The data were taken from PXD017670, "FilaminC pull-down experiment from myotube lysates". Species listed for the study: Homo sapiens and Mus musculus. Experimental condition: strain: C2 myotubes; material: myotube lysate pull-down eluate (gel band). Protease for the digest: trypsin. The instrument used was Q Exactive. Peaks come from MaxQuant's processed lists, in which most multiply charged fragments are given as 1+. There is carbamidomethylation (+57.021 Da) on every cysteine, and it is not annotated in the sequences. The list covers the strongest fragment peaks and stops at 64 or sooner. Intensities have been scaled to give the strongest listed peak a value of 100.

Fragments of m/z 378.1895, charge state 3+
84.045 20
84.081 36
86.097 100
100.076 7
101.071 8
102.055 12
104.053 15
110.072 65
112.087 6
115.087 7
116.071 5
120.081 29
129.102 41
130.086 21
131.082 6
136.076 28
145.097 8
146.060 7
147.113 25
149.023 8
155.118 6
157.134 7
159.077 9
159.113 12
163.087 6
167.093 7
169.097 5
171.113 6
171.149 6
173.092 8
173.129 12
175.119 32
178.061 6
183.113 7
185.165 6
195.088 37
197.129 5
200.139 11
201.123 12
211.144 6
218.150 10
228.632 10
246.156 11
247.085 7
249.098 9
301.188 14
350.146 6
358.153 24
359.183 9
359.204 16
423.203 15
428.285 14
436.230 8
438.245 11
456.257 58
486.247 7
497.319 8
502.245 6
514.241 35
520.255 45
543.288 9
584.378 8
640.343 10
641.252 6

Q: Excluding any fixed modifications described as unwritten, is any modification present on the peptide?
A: Yes; oxidation on M9.

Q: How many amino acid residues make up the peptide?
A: Its length is 10 residues.

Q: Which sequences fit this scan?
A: GHYVGVPTM[Oxidation]R
Estimated probability: 0.99
Close rivals: nothing close

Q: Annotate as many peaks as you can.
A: 110.072 = Imm-H; 456.257 = y4-CH4SO; 520.255 = y4; 195.088 = b2; 514.241 = b5; 175.119 = y1; 136.076 = Imm-Y; 358.153 = b3; 359.204 = y3-CH4SO; 104.053 = Imm-M; 423.203 = y3; 359.183 = y9 3+; 167.093 = a2; 486.247 = a5; 112.087 = Imm-R-NH3; 502.245 = y4-H2O